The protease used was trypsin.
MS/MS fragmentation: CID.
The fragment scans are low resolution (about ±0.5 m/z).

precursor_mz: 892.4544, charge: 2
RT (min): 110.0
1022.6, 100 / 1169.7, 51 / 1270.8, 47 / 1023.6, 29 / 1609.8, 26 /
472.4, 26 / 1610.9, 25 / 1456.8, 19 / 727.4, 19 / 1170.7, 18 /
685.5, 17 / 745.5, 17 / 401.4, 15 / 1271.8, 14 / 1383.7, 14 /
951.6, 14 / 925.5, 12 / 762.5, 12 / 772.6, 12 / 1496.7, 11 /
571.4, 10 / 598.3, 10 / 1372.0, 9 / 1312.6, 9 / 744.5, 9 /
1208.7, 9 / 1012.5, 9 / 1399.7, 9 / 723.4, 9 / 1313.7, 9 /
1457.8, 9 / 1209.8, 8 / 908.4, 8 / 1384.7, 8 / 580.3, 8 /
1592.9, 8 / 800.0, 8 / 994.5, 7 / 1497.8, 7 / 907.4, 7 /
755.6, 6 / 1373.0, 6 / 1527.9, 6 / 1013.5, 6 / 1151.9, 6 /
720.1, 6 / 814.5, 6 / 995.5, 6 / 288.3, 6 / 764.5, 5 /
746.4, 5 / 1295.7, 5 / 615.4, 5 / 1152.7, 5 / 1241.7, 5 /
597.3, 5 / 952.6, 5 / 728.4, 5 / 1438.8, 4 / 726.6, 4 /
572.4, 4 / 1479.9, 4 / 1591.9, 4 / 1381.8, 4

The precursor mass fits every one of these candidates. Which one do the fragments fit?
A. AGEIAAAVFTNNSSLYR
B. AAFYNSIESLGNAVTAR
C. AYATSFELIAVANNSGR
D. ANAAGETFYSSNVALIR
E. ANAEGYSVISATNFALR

ANAAGETFYSSNVALIR, candidate D.

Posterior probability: 99%
What each peak is: 288.3 is y2; 401.4 is y3; 472.4 is y4; 571.4 is y5; 572.4 is y5+i; 597.3 is b7-H2O; 598.3 is b7-NH3; 615.4 is b7; 685.5 is y6; 744.5 is b8-H2O; 745.5 is b8-NH3; 746.4 is b8-NH3+i; 762.5 is b8; 764.5 is y14^2; 772.6 is y7; 800.0 is y15^2; 907.4 is b9-H2O; 908.4 is b9-NH3; 925.5 is b9; 994.5 is b10-H2O; 1012.5 is b10; 1013.5 is b10+i; 1022.6 is y9; 1023.6 is y9+i; 1169.7 is y10; 1170.7 is y10+i; 1270.8 is y11; 1271.8 is y11+i; 1295.7 is b13-NH3; 1312.6 is b13; 1313.7 is b13+i; 1381.8 is y12-H2O; 1383.7 is b14; 1384.7 is b14+i; 1399.7 is y12; 1438.8 is y13-H2O; 1456.8 is y13; 1457.8 is y13+i; 1496.7 is b15; 1497.8 is b15+i; 1527.9 is y14; 1591.9 is b16-H2O; 1592.9 is b16-NH3; 1609.8 is b16; 1610.9 is b16+i